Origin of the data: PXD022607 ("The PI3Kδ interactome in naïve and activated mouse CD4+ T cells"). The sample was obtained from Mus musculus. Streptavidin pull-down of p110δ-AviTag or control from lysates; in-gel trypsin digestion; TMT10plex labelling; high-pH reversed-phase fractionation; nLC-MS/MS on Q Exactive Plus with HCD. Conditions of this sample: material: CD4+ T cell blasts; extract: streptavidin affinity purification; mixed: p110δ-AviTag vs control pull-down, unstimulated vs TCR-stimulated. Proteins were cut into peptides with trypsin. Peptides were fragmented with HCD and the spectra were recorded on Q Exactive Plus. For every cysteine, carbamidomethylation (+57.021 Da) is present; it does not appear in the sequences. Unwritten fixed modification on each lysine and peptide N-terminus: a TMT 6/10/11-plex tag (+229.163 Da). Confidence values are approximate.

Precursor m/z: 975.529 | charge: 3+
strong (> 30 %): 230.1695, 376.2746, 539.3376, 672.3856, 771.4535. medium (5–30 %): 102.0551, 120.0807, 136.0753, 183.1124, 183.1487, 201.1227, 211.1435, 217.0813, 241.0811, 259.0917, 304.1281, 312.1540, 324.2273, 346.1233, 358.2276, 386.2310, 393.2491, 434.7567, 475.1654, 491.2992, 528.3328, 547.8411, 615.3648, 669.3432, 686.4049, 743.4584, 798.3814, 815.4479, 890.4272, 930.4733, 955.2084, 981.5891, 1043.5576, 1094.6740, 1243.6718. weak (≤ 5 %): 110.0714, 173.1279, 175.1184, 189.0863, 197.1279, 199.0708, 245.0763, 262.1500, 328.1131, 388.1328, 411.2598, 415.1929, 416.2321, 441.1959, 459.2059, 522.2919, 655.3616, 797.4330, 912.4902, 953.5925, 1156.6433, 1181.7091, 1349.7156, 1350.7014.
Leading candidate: QGLSGVPILSEEELSLLDEFYK
Reliability: high
Formula: C128[13C]8H216N26[15N]2O42
Bonds covered: 16 of 21
Protein's organism: Mus musculus
Precursor neutral mass: 2923.565 Da
Residues whose order the peaks leave open: G2-L3, P7-I8, E11-L14
Ions assigned:
- imm E, 102.0551
- imm F, 120.0807
- imm Y, 136.0753
- int LS-CO, 173.1279
- int LS-H2O, 183.1124
- int PI-CO, 183.1487
- int SE-CO, 189.0863
- int VP, 197.1279
- int SE-H2O, 199.0708
- int LS, 201.1227
- int PI, 211.1435
- int SE, 217.0813
- intact tag, 230.1695
- int EE-H2O, 241.0811
- int DE, 245.0763
- int EE, 259.0917
- int PIL, 324.2273
- int SEE-H2O, 328.1131
- int SEE, 346.1233
- b1, 358.2276
- y1, 376.2746
- int EEE, 388.1328
- int PILS, 411.2598
- int LSEE, 459.2059
- int SEEE, 475.1654
- b3, 528.3328
- y2, 539.3376
- b4, 615.3648
- b5-NH3, 655.3616
- int PILSEE, 669.3432
- b5, 672.3856
- y3, 686.4049
- a6, 743.4584
- b6, 771.4535
- y4-H2O, 797.4330
- y4, 815.4479
- y5, 930.4733
- a8, 953.5925
- b8, 981.5891
- y6, 1043.5576
- b9, 1094.6740
- y7, 1156.6433
- b10, 1181.7091
- y8, 1243.6718